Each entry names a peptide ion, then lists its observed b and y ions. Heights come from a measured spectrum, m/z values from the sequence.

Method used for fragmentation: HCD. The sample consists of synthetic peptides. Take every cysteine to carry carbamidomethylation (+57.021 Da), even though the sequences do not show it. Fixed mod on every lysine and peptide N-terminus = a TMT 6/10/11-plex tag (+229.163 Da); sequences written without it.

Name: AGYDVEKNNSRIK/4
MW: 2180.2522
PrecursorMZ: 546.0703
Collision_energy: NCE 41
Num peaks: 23
301.2073 140 b1
358.2288 140 b2
366.7501 30 y4++
376.2757 639 y1
423.7716 50 y5++
439.9504 250 y7+++
480.7930 50 y6++
489.3598 440 y2
515.9874 609 y9+++
521.2921 230 b3
554.3297 50 y10+++
564.9738 150 b11+++
608.6842 170 y11+++
611.3476 190 b7++
627.6913 110 y12+++
636.3190 999 b4
668.3691 130 b8++
725.3906 80 b9++
735.3875 150 b5
768.9066 80 b10++
864.4301 100 b6
912.5226 30 y11++
941.0333 50 y12++

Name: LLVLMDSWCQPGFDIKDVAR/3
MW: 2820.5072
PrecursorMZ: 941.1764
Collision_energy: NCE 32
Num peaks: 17
175.1190 250 y1
343.2543 500 b1
345.2245 749 y3
456.3383 500 b2
465.8003 999 y6++
555.4067 624 b3
668.4908 500 b4
673.8851 624 y10++
799.5313 250 b5
817.9297 125 y12++
914.5582 624 b6
930.5934 125 y6
954.4854 500 y14++
1001.5903 375 b7
1134.0612 125 y17++
1240.1375 125 y19++
1346.7629 375 y10

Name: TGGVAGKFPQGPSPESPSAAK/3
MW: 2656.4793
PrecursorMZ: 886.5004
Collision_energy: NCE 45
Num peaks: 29
331.2179 290 b1
351.7210 50 y5++
376.2757 739 y1
388.2393 180 b2
395.2370 30 y6++
445.2608 519 b3
447.3128 490 y2
508.2847 20 y8++
515.3265 559 b7++
518.3500 370 y3
544.3292 509 b4
588.8607 360 b8++
605.3820 350 y4
615.3663 400 b5
672.3878 310 b6
701.4164 230 b10++
702.4348 999 y5
729.9271 130 b11++
789.4668 450 y6
821.9695 40 b13++
918.5094 80 y7
1015.5621 390 y8
1029.6458 290 b7
1102.5941 70 y9
1176.7141 120 b8
1199.6470 60 y10
1256.6685 110 y11
1401.8254 20 b10
1481.7798 40 y13

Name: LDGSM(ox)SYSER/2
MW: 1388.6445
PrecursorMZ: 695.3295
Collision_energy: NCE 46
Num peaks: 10
175.1190 999 y1
304.1616 130 y2
343.2543 260 b1
391.1936 90 y3
458.2812 509 b2
515.3027 170 b3
554.2569 250 y4
602.3347 290 b4
641.2889 190 y5
749.3701 20 b5

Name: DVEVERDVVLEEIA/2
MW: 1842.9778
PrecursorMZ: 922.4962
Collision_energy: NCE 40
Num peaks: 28
203.1390 130 y2
345.1971 769 b1
444.2656 250 b2
536.7772 999 b7++
573.3082 609 b3
574.3083 70 y5
586.3115 350 b8++
586.8115 110 y10++
635.8456 460 b9++
636.3457 160 y11++
672.3766 440 b4
673.3767 60 y6
692.3877 420 b10++
756.9090 869 b11++
801.4192 340 b5
821.4303 549 b12++
877.9723 40 b13++
957.5203 30 b6
1043.5731 90 y9
1072.5472 120 b7
1171.6156 50 b8
1172.6157 30 y10
1270.6841 80 b9
1271.6842 120 y11
1383.7681 50 b10
1400.7268 50 y12
1499.7952 180 y13
1512.8107 60 b11

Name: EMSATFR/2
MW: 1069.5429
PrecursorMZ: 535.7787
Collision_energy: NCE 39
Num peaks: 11
175.1190 999 y1
322.1874 90 y2
359.2128 390 b1
423.2350 40 y3
490.2533 210 b2
494.2722 60 y4
577.2853 380 b3
581.3042 160 y5
648.3224 709 b4
712.3447 400 y6
749.3701 649 b5